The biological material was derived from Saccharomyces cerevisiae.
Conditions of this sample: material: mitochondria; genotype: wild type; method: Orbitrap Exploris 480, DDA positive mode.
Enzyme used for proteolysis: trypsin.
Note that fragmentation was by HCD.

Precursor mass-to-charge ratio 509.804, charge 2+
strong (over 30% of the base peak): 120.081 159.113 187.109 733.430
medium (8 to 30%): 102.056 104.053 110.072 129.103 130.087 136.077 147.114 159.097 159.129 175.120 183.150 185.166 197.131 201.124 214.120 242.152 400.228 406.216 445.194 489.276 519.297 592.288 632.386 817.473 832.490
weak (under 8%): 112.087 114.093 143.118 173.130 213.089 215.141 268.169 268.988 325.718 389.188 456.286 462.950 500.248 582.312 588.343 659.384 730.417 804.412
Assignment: SVVTLLQMK
Certainty: 99%
Lower-ranked matches: -
PTMs: none; Molecular formula: C45H83N11O13S; Theoretical neutral mass: 1017.5893 Da; Matched intensity: 56%; Observed mass: 1017.593 Da
Labelled peaks: y1 (147.114), y3 (406.216), y4 (519.297), y5 (632.386), y6 (733.430), y7 (832.490), b2 (187.109), y1-H2O (129.103), y1-NH3 (130.087), y3-NH3 (389.188), b3-H2O (268.169), a2 (159.113), internal VT-CO (173.130), internal TL-H2O (197.131), internal VT (201.124), internal TL (215.141), internal LQ (242.152), internal TLLQ (456.286), M immonium (104.053)